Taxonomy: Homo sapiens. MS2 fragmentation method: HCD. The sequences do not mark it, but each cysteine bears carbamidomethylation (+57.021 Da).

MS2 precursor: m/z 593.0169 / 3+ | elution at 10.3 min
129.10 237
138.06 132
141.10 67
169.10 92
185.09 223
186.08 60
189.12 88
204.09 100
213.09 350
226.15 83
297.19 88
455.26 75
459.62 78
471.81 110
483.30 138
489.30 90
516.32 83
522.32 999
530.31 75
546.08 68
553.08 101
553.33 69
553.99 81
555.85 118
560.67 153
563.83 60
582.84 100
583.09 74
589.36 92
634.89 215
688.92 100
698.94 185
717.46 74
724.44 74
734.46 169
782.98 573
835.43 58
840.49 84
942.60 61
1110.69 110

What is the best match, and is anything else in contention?
PDPAKSAPAPKKGSKKAV
Confidence in the match: 0.99

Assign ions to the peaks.
  141.10 internal PA-28
  169.10 internal PA
  185.09 a2
  189.12 y2
  213.09 b2
  226.15 internal PK
  297.19 internal PAK
  455.26 internal PAKSA
  471.81 y9^2+
  522.32 y16^3+
  555.85 y11^2+
  560.67 y17^3+
  589.36 y6
  634.89 y13^2+
  698.94 y14^2+
  717.46 y7
  734.46 y15^2+
  782.98 y16^2+
  835.43 b9
  840.49 y17^2+
  942.60 y9
  1110.69 y11